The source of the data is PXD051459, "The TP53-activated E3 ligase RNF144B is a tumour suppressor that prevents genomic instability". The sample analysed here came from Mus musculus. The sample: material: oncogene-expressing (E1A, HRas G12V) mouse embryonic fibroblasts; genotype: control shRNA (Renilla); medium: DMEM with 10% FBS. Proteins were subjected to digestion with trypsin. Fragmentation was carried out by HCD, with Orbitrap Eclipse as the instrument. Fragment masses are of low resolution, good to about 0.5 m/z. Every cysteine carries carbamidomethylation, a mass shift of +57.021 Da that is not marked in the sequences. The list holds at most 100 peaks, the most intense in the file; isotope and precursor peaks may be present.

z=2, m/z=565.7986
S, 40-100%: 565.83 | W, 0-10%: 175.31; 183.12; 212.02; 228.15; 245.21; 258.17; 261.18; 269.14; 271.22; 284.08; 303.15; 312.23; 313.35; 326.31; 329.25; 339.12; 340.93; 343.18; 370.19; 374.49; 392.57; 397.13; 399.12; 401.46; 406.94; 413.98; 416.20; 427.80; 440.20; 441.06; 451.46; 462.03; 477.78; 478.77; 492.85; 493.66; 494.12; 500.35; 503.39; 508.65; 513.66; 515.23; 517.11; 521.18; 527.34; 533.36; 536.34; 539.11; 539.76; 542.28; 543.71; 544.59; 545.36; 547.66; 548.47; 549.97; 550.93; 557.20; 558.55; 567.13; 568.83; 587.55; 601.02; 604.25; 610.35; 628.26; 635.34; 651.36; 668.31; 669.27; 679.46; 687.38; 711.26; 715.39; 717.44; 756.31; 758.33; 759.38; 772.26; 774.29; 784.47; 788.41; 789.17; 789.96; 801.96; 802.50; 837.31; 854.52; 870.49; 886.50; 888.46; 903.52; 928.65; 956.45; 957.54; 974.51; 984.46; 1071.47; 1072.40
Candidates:
1) RADALTSSPGR (almost certain, 99%)
Precursor mass error: -1.2 ppm
Backbone bonds with an ion: 9 of 10
Source protein: DNA replication licensing factor MCM2 (Mcm2, P97310)
Organism: Mus musculus
Precursor neutral mass: 1129.583 Da
Order not shown by the fragments: P9-G10
Fragment matches:
ion	m/z
y3	329.25
y5	503.39
y6	604.25
y7	717.44
y8	788.41
y9	903.52
y10	974.51
b2	228.15
b3	343.18
b5	527.34
b6	628.26
b7	715.39
b8	802.50
b10	956.45
y3-NH3	312.23
y9-NH3	886.50
b3-NH3	326.31
b8-H2O	784.47
precursor-H2O++	557.20
b10 isotope	957.54